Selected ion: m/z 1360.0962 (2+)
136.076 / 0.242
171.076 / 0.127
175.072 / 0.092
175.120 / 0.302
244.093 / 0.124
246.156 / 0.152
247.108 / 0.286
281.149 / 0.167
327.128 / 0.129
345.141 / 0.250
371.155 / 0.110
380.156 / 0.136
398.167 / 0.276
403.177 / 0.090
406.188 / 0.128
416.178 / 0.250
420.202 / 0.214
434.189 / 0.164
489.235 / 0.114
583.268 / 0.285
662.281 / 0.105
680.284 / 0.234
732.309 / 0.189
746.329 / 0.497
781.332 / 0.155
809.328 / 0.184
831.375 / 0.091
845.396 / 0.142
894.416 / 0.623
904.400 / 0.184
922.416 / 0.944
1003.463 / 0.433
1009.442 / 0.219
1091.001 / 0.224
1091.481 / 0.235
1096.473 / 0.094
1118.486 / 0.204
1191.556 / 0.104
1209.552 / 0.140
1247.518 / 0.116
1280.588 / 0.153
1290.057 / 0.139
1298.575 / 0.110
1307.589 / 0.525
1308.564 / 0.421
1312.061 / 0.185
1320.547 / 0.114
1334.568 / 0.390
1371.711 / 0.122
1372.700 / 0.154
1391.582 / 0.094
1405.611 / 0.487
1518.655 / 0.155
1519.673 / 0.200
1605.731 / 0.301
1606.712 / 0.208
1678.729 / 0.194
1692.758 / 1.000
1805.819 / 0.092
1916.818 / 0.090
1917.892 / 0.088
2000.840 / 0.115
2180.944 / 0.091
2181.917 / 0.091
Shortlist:
1. SSSTAYMELNSLTSEDSAVYYC(pam)AR: probable
PTMs: propionamide on C22 | Elemental formula: C114H175N29O44S2 | Calculated monoisotopic mass: 2718.1789 Da | Error: -0.4 ppm | Backbone bonds with an ion: 12 of 23 | Neutral mass: 2718.178 Da | Order not fixed by the main ion series: S3-A5, Y6-T13, S17-A18
Explained peaks: immonium Y = 136.076, b2 = 175.072, y1 = 175.120, b3-H2O = 244.093, y2 = 246.156, b4-H2O = 345.141, y3-NH3 = 403.177, b5-H2O = 416.178, y3 = 420.202, b5 = 434.189, y4 = 583.268, y5 = 746.329, y6 = 845.396, y8 = 1003.463, y9 = 1118.486, y10 = 1247.518, y23-H2O²⁺ = 1307.589, y11 = 1334.568

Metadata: Proteins were cut into peptides with trypsin. The spectra come from Q Exactive HF, and fragmentation was by HCD.